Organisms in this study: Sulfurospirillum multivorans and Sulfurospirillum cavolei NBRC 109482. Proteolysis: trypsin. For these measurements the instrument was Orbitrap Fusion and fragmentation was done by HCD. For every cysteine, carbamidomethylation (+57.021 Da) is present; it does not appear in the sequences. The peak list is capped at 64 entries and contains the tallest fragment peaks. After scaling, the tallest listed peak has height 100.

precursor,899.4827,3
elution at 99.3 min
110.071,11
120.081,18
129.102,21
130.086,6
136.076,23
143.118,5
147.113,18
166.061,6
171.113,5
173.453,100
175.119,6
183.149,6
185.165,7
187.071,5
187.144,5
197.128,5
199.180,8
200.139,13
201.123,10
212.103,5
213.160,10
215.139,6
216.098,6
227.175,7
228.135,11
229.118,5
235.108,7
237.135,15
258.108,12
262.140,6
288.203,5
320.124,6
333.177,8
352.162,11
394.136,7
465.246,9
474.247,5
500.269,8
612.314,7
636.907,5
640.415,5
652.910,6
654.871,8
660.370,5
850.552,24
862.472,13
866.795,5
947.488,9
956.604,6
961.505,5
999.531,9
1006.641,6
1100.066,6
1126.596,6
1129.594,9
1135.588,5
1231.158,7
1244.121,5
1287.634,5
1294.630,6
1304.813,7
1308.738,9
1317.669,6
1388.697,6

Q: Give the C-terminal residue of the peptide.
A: K, that is, lysine.

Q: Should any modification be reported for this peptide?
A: No, none to report.

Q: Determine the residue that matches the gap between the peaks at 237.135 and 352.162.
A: The match is aspartate (D): gap 115.027, residue mass 115.027.

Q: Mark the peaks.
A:
imm. H 110.07
imm. F 120.08
y1-H2O+ 129.10
y1-NH3+ 130.09
imm. Y 136.08
y1+ 147.11
b2+ 237.14
y2+ 262.14
y3+ 333.18
b3+ 352.16
b4+ 465.25
y9++ 500.27
b5+ 612.31
y12++ 654.87
y8+ 862.47
b16++ 961.51
y9+ 999.53
y12+ 1308.74
b10+ 1317.67
b11+ 1388.70

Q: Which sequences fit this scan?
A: VHDLFWDKLYAPVIHSVMVIADK - 0.99

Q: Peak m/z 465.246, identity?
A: What appears at m/z 465.246 is b4+, namely the first 4 residues (VHDL), charge 1+.

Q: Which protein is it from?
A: Hydrogenase-4 component B, membrane subunit (hyfB, A0AA86E077, Sulfurospirillum multivorans), residues 593 to 615.